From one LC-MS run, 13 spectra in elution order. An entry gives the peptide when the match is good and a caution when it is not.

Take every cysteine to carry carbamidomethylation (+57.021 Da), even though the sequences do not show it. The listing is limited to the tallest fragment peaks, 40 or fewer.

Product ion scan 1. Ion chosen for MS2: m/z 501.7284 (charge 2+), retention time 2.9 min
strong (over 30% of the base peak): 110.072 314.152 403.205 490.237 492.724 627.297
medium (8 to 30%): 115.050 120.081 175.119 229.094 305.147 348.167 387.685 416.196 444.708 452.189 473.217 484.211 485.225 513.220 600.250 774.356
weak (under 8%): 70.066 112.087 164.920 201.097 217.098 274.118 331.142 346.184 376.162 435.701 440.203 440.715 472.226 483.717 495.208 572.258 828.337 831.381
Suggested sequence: GGGGFHSGGNR
Confidence: very strong, 99%
Mods: none
Calculated mass: 1001.4427 Da
Error: -0.5 ppm
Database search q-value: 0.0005
From protein: rRNA 2'-O-methyltransferase fibrillarin (FBL, P22087)
Organism: Homo sapiens
Observed mass: 1001.442 Da
Identified fragments:
110.072  immonium H
112.087  immonium R-NH3
115.050  b2
120.081  immonium F
175.119  y1
201.097  a4
229.094  b4
305.147  y6-H2O(2+)
314.152  y6(2+)
346.184  y3
348.167  a5
376.162  b5
387.685  y7(2+)
403.205  y4
416.196  y8(2+)
435.701  y9-H2O(2+)
444.708  y9(2+)
472.226  y5-H2O
473.217  y10(2+)
485.225  a6
490.237  y5
492.724  prec-H2O(2+)
495.208  b6-H2O
513.220  b6
572.258  a7
600.250  b7
627.297  y6
774.356  y7
828.337  b10
831.381  y8

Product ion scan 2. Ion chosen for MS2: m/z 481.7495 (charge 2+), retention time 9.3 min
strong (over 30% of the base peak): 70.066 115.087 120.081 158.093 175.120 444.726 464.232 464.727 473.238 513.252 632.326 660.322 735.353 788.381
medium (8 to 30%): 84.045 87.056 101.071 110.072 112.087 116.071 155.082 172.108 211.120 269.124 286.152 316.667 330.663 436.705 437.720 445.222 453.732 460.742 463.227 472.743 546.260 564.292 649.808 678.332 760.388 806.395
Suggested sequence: GR[Methyl]GGGGGFQR
Confidence: very strong, 99%
Mods: methylation on R2
Calculated mass: 961.4842 Da
Error: +0.2 ppm
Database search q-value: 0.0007
From protein: Heterogeneous nuclear ribonucleoprotein U-like protein 1 (HNRNPUL1, Q9BUJ2)
Organism: Homo sapiens
Observed mass: 961.484 Da
Identified fragments:
84.045  immonium Q-NH3
101.071  immonium Q
112.087  immonium R-NH3
120.081  immonium F
158.093  y1-NH3
175.120  y1
211.120  b2-NH3
286.152  y2-NH3
330.663  b8(2+)
444.726  y9-NH3(2+)
472.743  prec-H2O(2+)
473.238  prec-NH3(2+)
513.252  b7
564.292  y5
632.326  a8
660.322  b8
678.332  y7
735.353  y8
760.388  a9
788.381  b9

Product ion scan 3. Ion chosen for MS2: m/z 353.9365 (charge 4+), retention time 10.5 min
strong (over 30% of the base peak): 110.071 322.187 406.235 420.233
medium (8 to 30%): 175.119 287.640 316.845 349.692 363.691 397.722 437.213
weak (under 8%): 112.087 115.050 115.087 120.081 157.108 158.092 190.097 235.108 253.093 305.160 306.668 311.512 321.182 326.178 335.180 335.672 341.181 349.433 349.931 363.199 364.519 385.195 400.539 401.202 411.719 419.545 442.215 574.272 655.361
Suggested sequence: RGGGGGR[Methyl]GGLHDFR
Confidence: strong, 95%
Mods: methylation on R7
Calculated mass: 1411.7181 Da
Error: -0.9 ppm
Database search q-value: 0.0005
From protein: Splicing factor, proline- and glutamine-rich (SFPQ, P23246)
Organism: Homo sapiens
Observed mass: 1411.717 Da
Identified fragments:
110.071  immonium H
112.087  immonium R-NH3
115.050  internal-GG
120.081  immonium F
157.108  y1-H2O
158.092  y1-NH3
175.119  y1
253.093  internal-HD
287.640  y4(2+)
305.160  y2-NH3
306.668  b7(2+)
322.187  y2
326.178  b11(3+)
335.180  b8(2+)
335.672  y5-NH3(2+)
349.433  prec-H2O(4+)
363.691  b9(2+)
364.519  b12(3+)
385.195  b5
400.539  y12(3+)
401.202  y7(2+)
411.719  b10-NH3(2+)
419.545  y13(3+)
420.233  b10(2+)
437.213  y3
442.215  b6
574.272  y4

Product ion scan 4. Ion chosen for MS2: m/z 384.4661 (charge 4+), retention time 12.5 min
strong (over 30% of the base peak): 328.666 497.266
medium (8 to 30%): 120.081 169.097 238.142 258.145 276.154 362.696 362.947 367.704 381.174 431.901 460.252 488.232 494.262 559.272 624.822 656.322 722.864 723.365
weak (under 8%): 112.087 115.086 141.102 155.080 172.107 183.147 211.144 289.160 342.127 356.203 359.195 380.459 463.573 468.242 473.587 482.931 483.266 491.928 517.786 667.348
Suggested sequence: not identified
Observed mass: 1533.835 Da

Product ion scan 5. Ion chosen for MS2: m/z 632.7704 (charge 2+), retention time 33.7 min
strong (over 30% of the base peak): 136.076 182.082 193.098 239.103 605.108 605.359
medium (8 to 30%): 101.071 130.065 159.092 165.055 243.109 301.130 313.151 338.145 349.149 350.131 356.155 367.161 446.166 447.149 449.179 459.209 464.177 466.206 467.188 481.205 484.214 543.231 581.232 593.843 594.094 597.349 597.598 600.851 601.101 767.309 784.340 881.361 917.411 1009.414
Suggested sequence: no reliable match
Observed mass: 1263.526 Da

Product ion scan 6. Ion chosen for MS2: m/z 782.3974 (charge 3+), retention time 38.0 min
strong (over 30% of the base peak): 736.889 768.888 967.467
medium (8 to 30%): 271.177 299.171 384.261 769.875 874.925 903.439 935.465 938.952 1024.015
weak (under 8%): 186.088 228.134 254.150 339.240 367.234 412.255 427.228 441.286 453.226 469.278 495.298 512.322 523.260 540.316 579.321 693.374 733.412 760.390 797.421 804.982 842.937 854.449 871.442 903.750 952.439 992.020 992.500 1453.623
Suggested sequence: AGGLLGAGPDPR[Methyl]GGGPM[Oxidation]GPGSGPNLR
Confidence: strong, 90%
Mods: methylation on R12 and oxidation on M17
Calculated mass: 2344.1706 Da
Error: -0.1 ppm
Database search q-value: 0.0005
From protein: Decreased expression in renal and prostate cancer protein (DERPC, P0CG12)
Organism: Homo sapiens
Observed mass: 2344.170 Da
Identified fragments:
186.088  b3
228.134  internal-NL
271.177  y2-NH3
299.171  b4
384.261  a5
412.255  b5
469.278  b6
512.322  a7
540.316  b7
579.321  b8-H2O
736.889  y16-CH4SO(2+)
768.888  y16(2+)
797.421  y8
854.449  y9
871.442  y19-CH4SO(2+)
874.925  y18(2+)
903.439  y19(2+)
935.465  y21-CH4SO(2+)
938.952  y20(2+)
967.467  y21(2+)
1024.015  y22(2+)

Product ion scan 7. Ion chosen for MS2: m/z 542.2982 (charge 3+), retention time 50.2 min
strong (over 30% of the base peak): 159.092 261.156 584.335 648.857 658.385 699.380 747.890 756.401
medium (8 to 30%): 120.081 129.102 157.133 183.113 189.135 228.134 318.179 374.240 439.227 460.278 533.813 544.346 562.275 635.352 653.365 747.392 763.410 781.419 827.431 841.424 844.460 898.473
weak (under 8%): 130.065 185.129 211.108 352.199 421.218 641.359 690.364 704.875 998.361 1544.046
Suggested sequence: TLHSLTQWNGLINK
Confidence: very strong, 99%
Mods: none
Calculated mass: 1623.8733 Da
Error: -0.3 ppm
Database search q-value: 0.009
Observed mass: 1623.873 Da
Identified fragments:
129.102  y1-H2O
159.092  immonium W
261.156  y2
318.179  b6-H2O(2+)
352.199  b3
374.240  y3
421.218  b4-H2O
439.227  b4
544.346  y5
635.352  b6-H2O
641.359  y6-NH3
653.365  b6
658.385  y6
763.410  b7-H2O
781.419  b7
827.431  y7-NH3
844.460  y7

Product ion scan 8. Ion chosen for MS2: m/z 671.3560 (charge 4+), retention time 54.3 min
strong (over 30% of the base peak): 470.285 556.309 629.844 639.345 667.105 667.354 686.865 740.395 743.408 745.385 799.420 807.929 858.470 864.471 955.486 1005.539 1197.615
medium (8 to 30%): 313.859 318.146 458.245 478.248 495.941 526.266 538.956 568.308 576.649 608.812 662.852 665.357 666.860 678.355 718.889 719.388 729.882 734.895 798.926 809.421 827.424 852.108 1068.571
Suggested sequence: KPANDITSQLEINFGDLGRPGR[Methyl]GGR
Confidence: weak, 45%
Other contenders: KPANDITSQLEINFGDLGR[Methyl]PGRGGR (weak, 45%)
Positional isomers that this scan does not fully resolve.
From protein: SERPINE1 mRNA-binding protein 1 (SERBP1, Q8NC51)
Organism: Homo sapiens
Observed mass: 2681.395 Da
Identified fragments, taking the likeliest candidate:
313.859  y9(3+)
458.245  y13(3+)
470.285  y9(2+)
478.248  b9(2+)
495.941  y14(3+)
526.266  b5
538.956  y15(3+)
556.309  y11(2+)
576.649  y16(3+)
629.844  y12(2+)
639.345  b6
666.860  prec-H2O(4+)
667.105  prec-NH3(4+)
667.354  prec-NH3(4+) M+1
678.355  y13-NH3(2+)
686.865  y13(2+)
734.895  y14-NH3(2+)
740.395  b7
743.408  y14(2+)
798.926  y15-H2O(2+)
799.420  y15-NH3(2+)
807.929  y15(2+)
809.421  b8-H2O
827.424  b8
852.108  y24(3+)
864.471  y16(2+)
955.486  b9
1068.571  b10
1197.615  b11

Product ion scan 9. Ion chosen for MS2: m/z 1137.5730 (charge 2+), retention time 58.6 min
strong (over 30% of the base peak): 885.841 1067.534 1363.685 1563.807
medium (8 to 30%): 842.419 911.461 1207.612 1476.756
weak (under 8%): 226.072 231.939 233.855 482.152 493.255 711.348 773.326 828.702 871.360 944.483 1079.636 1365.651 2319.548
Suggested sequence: WAEGPAVSLPQAPQPQAGGWGR[Methyl]
Confidence: strong, 90%
Mods: methylation on R22
Calculated mass: 2273.1341 Da
Error: -1.2 ppm
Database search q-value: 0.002
From protein: DENN domain-containing protein 11 (DENND11, A4D1U4)
Organism: Homo sapiens
Observed mass: 2273.131 Da
Identified fragments:
711.348  b7
842.419  y8
911.461  b9
944.483  y19(2+)
1067.534  y10
1207.612  b12
1363.685  y13
1476.756  y14
1563.807  y15

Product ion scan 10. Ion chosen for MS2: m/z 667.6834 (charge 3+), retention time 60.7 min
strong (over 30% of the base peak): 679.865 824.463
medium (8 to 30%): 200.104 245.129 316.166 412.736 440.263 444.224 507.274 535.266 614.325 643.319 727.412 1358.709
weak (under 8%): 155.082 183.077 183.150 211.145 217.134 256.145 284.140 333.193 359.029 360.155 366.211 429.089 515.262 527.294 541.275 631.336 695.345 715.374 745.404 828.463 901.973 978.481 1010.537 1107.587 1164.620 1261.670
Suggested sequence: AQPFAQPPGPWPLSSPGPR[Methyl]
Confidence: very strong, 99%
Mods: methylation on R19
Calculated mass: 2000.0268 Da
Error: +0.8 ppm
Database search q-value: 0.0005
From protein: MAPK regulated corepressor interacting protein 2 (MCRIP2, Q9BUT9)
Organism: Homo sapiens
Observed mass: 2000.028 Da
Identified fragments:
155.082  internal-PG
183.077  b2-NH3
183.150  internal-PL-CO
200.104  b2
211.145  internal-PL
217.134  internal-PF-CO
245.129  internal-PF
256.145  internal-PW-CO
284.140  internal-PW
316.166  internal-PFA
412.736  y8(2+)
440.263  y4
444.224  b4
515.262  b5
527.294  y5
535.266  internal-PPGPW
541.275  internal-PFAQP
614.325  y6
631.336  y12(2+)
643.319  b6
679.865  y13(2+)
727.412  y7
824.463  y8
1010.537  y9
1107.587  y10
1164.620  y11
1261.670  y12
1358.709  y13

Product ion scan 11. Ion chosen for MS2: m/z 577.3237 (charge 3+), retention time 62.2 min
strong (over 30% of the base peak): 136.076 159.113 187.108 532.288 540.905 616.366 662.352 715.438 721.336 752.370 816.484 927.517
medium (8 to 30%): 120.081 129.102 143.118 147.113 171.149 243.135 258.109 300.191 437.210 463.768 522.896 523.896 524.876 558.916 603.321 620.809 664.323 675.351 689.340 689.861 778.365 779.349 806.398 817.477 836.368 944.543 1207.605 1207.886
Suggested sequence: no reliable match
Observed mass: 1728.949 Da

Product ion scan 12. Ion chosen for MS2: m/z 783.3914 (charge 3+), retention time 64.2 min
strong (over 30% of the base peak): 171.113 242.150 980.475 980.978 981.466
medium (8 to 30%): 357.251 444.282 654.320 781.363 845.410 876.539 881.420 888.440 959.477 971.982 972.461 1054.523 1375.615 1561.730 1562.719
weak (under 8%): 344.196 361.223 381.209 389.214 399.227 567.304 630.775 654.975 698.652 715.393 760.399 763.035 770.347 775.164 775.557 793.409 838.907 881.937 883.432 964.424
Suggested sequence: GIAFPTSISVNNCVCHFSPLK
Confidence: strong, 90%
Mods: only the fixed ones
Calculated mass: 2347.1453 Da
Error: +3.0 ppm
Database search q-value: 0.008
From protein: Proliferation-associated protein 2G4 (PA2G4, Q9UQ80)
Organism: Homo sapiens
Observed mass: 2347.152 Da
Identified fragments:
171.113  b2
242.150  b3
357.251  y3
361.223  a4
389.214  b4
399.227  internal-PTSI
444.282  y4
781.363  y13(2+)
881.420  y15(2+)
888.440  y7
980.475  y17(2+)
980.978  y17(2+) M+1
1375.615  y11
1561.730  y13

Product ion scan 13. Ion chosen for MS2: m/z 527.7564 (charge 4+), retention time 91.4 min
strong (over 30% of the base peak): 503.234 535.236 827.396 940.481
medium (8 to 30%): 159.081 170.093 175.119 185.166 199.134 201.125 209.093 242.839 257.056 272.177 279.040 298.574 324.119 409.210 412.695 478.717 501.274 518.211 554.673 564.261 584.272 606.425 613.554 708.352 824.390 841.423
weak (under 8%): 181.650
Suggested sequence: [Gln->pyro-Glu]-QPDLFKDIVNMLM[Oxidation]HHDR
Confidence: strong, 95%
Mods: cyclisation to pyroglutamate on the N-terminus and oxidation on M13
Calculated mass: 2106.9979 Da
Error: -0.7 ppm
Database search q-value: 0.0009
Observed mass: 2106.996 Da
Identified fragments:
175.119  y1
209.093  b2
324.119  b3
412.695  y6(2+)
535.236  y8(2+)
564.261  y4
584.272  b5
824.390  y6
827.396  b7
940.481  b8

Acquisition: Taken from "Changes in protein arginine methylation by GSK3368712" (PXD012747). Organism: Homo sapiens. The study asks how inhibiting Type I protein arginine methyltransferases with GSK3368712 changes arginine methylation in cancer cell lines. Cells were treated with DMSO, GSK3368712, the PRMT5 inhibitor GSK3203591 or both for 4 days. Methylated peptides were enriched with antibodies against monomethyl, asymmetric dimethyl and symmetric dimethyl arginine. Enzymatic digestion was performed using trypsin. Fragmentation by HCD.